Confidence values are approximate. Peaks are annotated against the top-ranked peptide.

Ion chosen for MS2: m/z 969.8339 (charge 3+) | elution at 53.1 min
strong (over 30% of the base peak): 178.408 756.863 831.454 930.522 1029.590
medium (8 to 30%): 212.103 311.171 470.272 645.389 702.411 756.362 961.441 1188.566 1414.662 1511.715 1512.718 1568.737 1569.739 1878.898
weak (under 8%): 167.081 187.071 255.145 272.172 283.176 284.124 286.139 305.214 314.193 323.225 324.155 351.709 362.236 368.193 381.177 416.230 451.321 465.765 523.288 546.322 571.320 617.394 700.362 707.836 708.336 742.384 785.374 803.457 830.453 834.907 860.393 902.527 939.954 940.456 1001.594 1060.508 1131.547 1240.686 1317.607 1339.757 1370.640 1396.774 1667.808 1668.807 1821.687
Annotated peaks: 187.071 GE internal, 212.103 PN internal, 255.145 y2-NH3, 272.172 y2, 284.124 PEG internal, 286.139 VGE internal, 305.214 intact tag, 311.171 VPN internal, 324.155 PPE internal, 362.236 b1, 368.193 PNVG internal, 381.177 GPPE internal, 470.272 y4, 546.322 b3, 571.320 y5, 617.394 a4, 645.389 b4, 700.362 y6, 702.411 b5, 707.836 y13²⁺, 756.362 y14²⁺, 756.863 y14²⁺ 13C, 803.457 a6, 831.454 b6, 860.393 y7, 902.527 a7, 930.522 b7, 939.954 y18²⁺, 940.456 y18²⁺ 13C, 961.441 y8, 1001.594 a8, 1029.590 b8, 1060.508 y9, 1131.547 y10, 1188.566 y11, 1240.686 b10, 1317.607 y12, 1339.757 b11, 1396.774 b12, 1414.662 y13, 1511.715 y14, 1512.718 y14 13C, 1568.737 y15, 1569.739 y15 13C, 1667.808 y16, 1668.807 y16 13C, 1878.898 y18
First choice: [TMTpro]-GPSVGEVVPNVGPPEGAVTC[Carbamidomethyl]ETPTPR
Confidence: high, 99%
Formula: C119[13C]7H204N32[15N]2O42S | Explained intensity: 78% | Bonds covered: 21 of 25 | Protein match: RNA polymerase II-associated protein 1 (RPAP1, Q9BWH6) | Residues: 166-191 | Measured neutral mass: 2906.480 Da | Stretches of unproven order: P2-S3, P9-N10, P23-T24, P25-R26

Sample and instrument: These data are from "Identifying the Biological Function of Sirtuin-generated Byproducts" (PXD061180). The sample is from Homo sapiens. Sample conditions: strain: HCT116; material: cell lysate; extract: soluble fraction after 48-58 °C heat gradient; multiplexed treatments: water control, O-acetyl-ADP-ribose, ADP-ribose, nicotinamide, NAD, AMP (1 mM each). The proteins had been digested by trypsin. Instrument: Orbitrap Fusion Lumos (fragmentation by HCD).